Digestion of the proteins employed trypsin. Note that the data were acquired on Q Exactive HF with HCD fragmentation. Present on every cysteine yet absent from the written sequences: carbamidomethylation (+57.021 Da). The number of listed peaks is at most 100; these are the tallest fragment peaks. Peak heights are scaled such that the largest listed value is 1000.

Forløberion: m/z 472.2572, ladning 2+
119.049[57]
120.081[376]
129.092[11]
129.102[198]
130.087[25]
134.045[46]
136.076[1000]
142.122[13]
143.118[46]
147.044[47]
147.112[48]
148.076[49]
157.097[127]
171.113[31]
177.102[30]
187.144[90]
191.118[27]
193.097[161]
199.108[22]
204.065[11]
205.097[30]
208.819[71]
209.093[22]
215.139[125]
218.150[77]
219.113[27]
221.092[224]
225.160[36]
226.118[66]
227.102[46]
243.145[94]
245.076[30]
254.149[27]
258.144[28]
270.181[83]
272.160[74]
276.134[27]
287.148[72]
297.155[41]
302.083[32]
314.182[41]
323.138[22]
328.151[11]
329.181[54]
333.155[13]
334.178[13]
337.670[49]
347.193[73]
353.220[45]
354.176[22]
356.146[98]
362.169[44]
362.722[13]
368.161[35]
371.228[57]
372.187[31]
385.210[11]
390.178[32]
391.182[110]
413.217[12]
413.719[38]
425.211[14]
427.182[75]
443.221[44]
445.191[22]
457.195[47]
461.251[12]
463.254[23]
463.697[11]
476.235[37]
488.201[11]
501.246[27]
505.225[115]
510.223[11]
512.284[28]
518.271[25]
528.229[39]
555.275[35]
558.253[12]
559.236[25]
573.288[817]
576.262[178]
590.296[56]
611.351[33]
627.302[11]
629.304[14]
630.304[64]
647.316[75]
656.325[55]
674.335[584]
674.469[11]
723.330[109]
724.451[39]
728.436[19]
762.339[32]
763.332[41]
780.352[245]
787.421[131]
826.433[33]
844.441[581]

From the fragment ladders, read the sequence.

The precursor appears at m/z 472.2572 with charge 2+; its neutral mass is 942.500 Da.

Reading the y ions from the C-terminus, with water plus a proton (19.018) as the start:
y1 147.112: +128.094 = K
y2 218.150: +71.038 = A
y3 347.193: +129.043 = E
y4 476.235: +129.042 = E
y5 573.288: +97.053 = P
y6 674.335: +101.047 = T
y7 787.421: +113.086 = L/I
y8 844.441: +57.020 = G
From the last y ion to the whole peptide (MH+): 99.07 = V

Beginning at a proton (1.007), read the b ions from the N-terminus:
b? 157.097: +156.090 = possibly R, or G + V
b? 270.181: +113.084 = L/I
b? 371.228: +101.047 = T

The peptide VGITPEEAK is the match, with a theoretical mass of 942.502 Da. The steps do not tell L from I, so the letters chosen there are not shown by the ladders.

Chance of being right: 99%
Annotation:
573.288 → y5
674.335 → y6
844.441 → y8
129.102 → a2
787.421 → y7
157.097 → b2
356.146 → PEE internal
270.181 → b3
218.150 → y2
427.182 → PEEA internal
272.160 → GIT internal
347.193 → y3
287.148 → y5²⁺
371.228 → b4
656.325 → y6-H2O
329.181 → y3-H2O
337.670 → y6²⁺
147.112 → y1
457.195 → TPEE internal
353.220 → b4-H2O
413.719 → y8-H2O²⁺
476.235 → y4
555.275 → y5-H2O
826.433 → y8-H2O
254.149 → GIT-H2O internal
130.087 → y1-NH3
463.254 → prec-H2O²⁺
328.151 → TPE internal
385.210 → y7-H2O²⁺
Likely co-fragmented peptide: YGFANKED (2+, m/z 472.21): y1 134.045, b2 221.092, b3 368.161, y3 391.182, y4 505.225, y5 576.262, y6 723.330, y7 780.352